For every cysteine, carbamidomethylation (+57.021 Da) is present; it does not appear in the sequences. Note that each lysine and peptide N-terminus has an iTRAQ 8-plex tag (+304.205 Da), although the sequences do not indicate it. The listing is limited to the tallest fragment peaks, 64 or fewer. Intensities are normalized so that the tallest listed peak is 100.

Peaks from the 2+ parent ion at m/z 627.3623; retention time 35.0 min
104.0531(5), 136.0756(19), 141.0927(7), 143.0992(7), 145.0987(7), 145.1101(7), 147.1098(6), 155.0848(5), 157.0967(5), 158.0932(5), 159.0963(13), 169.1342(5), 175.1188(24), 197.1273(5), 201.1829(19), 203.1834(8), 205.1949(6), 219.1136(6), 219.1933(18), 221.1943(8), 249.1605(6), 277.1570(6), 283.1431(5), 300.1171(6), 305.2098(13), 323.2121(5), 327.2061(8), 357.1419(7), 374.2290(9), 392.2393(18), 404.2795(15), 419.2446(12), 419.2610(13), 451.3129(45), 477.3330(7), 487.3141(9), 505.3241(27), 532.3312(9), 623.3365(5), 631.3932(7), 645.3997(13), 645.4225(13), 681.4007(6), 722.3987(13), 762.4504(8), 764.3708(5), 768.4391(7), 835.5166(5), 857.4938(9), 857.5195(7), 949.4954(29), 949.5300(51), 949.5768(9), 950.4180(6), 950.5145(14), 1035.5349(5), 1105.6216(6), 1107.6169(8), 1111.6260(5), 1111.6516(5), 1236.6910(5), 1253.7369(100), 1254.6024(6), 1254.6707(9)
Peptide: NIVMFVAR
ID confidence: 0.90
Mods: only the fixed ones
Calculated monoisotopic mass: 1252.7269 Da
Share of listed intensity explained: 24%
Backbone bonds with an ion: 5 of 7
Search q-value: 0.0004
Source protein: Poly [ADP-ribose] polymerase (ZC3HAV1, A0ABI7WUT6)
Protein positions: 974-981
Stretches of unproven order: F5-A7
Ions assigned: 104.0531 is Imm-M | 158.0932 is y1-NH3+ | 175.1188 is y1+ | 419.2610 is b1+ | 532.3312 is b2+ | 623.3365 is y5+ | 722.3987 is y6+ | 762.4504 is b4+ | 1253.7369 is prec+

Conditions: In terms of species, the sample is from Felis catus. Sample conditions: time: 7 days post-infection. The digesting enzyme was trypsin. For these measurements the instrument was TripleTOF 5600.